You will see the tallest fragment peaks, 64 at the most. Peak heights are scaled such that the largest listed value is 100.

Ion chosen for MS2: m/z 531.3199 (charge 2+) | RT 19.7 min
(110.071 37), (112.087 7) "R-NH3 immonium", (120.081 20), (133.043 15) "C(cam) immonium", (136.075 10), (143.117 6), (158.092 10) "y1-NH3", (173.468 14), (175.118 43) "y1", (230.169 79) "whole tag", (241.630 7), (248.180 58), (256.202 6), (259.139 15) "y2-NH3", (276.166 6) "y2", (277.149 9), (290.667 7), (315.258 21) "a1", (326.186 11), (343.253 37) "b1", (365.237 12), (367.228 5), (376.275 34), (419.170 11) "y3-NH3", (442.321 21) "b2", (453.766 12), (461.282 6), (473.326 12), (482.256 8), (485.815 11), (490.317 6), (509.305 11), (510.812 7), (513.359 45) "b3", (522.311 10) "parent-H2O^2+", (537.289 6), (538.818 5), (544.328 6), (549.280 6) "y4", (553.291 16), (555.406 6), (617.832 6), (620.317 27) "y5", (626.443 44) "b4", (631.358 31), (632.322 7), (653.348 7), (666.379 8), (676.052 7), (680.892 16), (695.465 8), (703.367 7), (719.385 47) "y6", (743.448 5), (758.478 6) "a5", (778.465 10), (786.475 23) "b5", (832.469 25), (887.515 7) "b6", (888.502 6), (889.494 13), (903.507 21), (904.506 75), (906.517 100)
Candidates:
1. [+229.1629]-LVALC[+57.0215]TR	0.99
PTMs: a TMT 6/10/11-plex tag on the N-terminus and carbamidomethylation on C5
Molecular formula: C43[13C]4H85N12[15N]O12S
Calculated monoisotopic mass: 1060.6266 Da
Precursor mass error: -1.3 ppm
Matched intensity: 41%
Bonds covered: 6 of 6
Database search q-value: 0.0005
Protein match: Transcription factor SWI6 (CTHT_0064820, G0SG28)
Taxon: Chaetomium thermophilum
Observed mass: 1060.625 Da
Residues the ladder does not order: none

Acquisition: Sample organism: Thermochaetoides thermophila. Recorded for this sample: strain: CGMCC 3.17990; material: mycelium; medium: CCM medium; time: 3 days growth; temperature: 30, 50 and 55 °C mixed in one TMT set; fraction: 18. Proteins were cut into peptides with trypsin. The measurements used Q Exactive Plus as the mass spectrometer and HCD for fragmentation.